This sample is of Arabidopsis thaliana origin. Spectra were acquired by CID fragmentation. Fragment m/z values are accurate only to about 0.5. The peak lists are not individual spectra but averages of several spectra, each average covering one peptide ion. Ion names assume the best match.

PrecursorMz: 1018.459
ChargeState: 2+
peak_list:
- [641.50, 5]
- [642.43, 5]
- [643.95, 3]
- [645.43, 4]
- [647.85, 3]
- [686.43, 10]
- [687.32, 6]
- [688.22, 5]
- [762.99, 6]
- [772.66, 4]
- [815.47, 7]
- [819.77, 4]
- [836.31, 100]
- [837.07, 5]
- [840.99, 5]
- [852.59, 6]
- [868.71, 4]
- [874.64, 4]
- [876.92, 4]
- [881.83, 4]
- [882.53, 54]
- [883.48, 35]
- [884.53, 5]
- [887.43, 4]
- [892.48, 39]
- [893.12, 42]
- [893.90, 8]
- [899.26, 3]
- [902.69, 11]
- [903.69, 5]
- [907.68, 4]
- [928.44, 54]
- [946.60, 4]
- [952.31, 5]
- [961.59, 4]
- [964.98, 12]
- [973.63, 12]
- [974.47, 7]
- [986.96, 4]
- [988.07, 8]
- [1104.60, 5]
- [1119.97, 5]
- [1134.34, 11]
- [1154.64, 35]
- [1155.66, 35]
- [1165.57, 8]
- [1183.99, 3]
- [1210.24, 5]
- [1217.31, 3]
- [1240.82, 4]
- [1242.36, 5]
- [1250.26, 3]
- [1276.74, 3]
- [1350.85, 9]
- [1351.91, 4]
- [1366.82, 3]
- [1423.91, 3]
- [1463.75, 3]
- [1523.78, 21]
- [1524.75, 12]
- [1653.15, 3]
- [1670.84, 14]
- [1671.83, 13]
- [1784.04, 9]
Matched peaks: y5 641.50, y10 1154.64, y12 1350.85, b5 686.43, b7 882.53, b10 1165.57, b13 1523.78, b14 1670.84, b14++ 836.31, b15 1784.04, b15++ 892.48, b8-H2O 961.59, b11-H2O 1276.74, b5 13C 687.32, b7 13C 883.48, y12 13C 1351.91, b13 13C 1524.75, b14 13C 1671.83
Candidate sequences:
* C[Pyro-carbamidomethyl]YHIEPVPGEETQFIAY, secure, 99%
Modifications: cyclised carbamidomethylation on C1 | Monoisotopic mass: 2034.9033 Da | Explained intensity: 52% | Protein: Ribulose bisphosphate carboxylase large chain (rbcL, O03042) | Protein's organism: Arabidopsis thaliana